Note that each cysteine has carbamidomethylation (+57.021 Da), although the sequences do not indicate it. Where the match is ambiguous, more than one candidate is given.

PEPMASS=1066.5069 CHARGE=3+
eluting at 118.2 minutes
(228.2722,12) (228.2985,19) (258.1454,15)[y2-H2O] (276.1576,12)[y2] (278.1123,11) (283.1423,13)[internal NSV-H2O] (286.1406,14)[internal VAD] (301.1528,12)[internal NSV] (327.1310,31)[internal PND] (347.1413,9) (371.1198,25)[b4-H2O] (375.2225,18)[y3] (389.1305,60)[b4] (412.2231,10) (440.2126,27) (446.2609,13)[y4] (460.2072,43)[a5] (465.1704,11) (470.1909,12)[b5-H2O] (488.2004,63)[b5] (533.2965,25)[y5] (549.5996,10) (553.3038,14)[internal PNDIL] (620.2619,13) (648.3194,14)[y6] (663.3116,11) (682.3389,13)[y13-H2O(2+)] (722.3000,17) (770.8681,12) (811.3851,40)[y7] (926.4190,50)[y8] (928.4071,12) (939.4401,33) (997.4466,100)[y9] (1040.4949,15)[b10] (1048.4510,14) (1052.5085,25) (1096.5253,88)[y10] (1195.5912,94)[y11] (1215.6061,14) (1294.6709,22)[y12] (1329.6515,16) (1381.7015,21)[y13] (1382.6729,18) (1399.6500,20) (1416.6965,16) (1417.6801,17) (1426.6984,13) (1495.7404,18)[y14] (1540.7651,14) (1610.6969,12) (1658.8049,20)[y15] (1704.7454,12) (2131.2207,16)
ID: ADSDVPNDILEEQLYNSVVVADYDSAVEK
Match confidence: 0.99
Not ruled out: n/a
Mods: none; Formula: C138H213N33O54; Theoretical neutral mass: 3196.4936 Da; Share of listed intensity explained: 68%; Bond coverage: 17 of 28; Measured neutral mass: 3196.499 Da

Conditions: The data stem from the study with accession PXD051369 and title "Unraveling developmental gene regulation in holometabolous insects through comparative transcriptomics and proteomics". In terms of species, the sample is from Bombyx mori. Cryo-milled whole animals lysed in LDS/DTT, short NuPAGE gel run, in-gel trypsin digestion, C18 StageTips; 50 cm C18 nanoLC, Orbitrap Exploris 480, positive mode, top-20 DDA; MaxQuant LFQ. Recorded for this sample: material: whole animal; time: pupa, day 3 post-pupation; stage: pupa. Proteins were cut into peptides with trypsin. Mass spectrometer Orbitrap Exploris 480, fragmentation HCD.